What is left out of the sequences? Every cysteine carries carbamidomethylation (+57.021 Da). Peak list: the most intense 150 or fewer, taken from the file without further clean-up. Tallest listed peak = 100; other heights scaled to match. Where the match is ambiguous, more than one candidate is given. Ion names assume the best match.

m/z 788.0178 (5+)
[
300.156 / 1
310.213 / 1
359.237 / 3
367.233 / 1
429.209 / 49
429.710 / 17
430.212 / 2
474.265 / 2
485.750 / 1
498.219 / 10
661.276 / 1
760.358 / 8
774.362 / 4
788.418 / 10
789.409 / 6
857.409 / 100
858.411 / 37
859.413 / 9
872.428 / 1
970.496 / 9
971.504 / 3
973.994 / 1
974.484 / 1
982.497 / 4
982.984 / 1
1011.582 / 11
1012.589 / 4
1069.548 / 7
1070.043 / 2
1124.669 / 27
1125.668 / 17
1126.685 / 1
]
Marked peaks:
359.237 → y3 +AIR
474.265 → y4 +D
760.358 → y7 +GND
857.409 → y8 +P
429.209 → y8^2
970.496 → y9 +I
485.750 → y9^2
872.428 → y16^2
1011.582 → b10
1124.669 → b11 +I
300.156 → internal DAI
310.213 → internal IPV
367.233 → internal GIPV
498.219 → internal PEGVD
429.710 → y8^2 M+1
430.212 → y8^2 M+2
858.411 → y8 M+1
859.413 → y8 M+2
971.504 → y9 M+1
1012.589 → b10 M+1
1125.668 → b11 M+1
Rank 1: IAITEANKLGIPVIGVVDTNSSPEGVDYIIPGNDDAIR [0.60]
Neutral mass: 3935.053 Da

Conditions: Sample from Pseudomonas putida KT2440. Peptides were produced with trypsin as the protease. The data come from LTQ Orbitrap XL.